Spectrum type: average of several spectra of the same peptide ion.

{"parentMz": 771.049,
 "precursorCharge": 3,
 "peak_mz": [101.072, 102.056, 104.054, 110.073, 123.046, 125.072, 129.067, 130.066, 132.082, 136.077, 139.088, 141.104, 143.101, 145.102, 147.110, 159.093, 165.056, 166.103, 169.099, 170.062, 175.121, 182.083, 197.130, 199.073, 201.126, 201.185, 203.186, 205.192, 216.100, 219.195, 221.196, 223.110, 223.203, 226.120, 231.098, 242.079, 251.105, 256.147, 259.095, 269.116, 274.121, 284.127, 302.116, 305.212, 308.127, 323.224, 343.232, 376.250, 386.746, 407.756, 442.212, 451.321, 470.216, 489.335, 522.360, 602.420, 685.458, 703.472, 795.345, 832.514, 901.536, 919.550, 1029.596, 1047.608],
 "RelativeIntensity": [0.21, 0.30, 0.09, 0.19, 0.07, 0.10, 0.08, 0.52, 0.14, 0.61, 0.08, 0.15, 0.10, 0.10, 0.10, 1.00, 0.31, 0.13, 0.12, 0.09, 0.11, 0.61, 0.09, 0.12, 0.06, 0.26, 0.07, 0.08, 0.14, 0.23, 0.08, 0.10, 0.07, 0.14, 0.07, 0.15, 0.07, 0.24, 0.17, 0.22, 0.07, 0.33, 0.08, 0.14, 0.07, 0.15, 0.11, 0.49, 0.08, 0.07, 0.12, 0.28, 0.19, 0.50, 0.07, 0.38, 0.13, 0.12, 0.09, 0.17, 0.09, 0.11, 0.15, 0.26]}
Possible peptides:
  [+304.2054]-ALLTESQPWWPADWGSY - 0.99
Modifications: an iTRAQ 8-plex tag on the N-terminus
Elemental formula: C103[13C]7H151N24[15N]O30
Calculated monoisotopic mass: 2310.1264 Da
Source protein: Catalase-peroxidase (katG, P13029)
Location: 80-96
Species: Escherichia coli
Residues the ladder does not order: P8-W10, P11-G15
Fragment matches: y1 182.083; y2 269.116; y7 795.345; b1 376.250; b2 489.335; b3 602.420; b4 703.472; b5 832.514; b6 919.550; b7 1047.608; y2-H2O 251.105; y3-H2O 308.127; b4-H2O 685.458; b6-H2O 901.536; b7-H2O 1029.596; internal PA-CO 141.104; internal PA 169.099; internal SQ 216.100; internal QP 226.120; internal TE 231.098; internal DW-CO 274.121; internal PAD 284.127; internal DW 302.116; internal PWW 470.216; Imm-Q 101.072; Imm-E 102.056; Imm-Y 136.077; Imm-W 159.093; cleaved tag 305.212

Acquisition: The sample is from Escherichia coli. Fragmentation = HCD.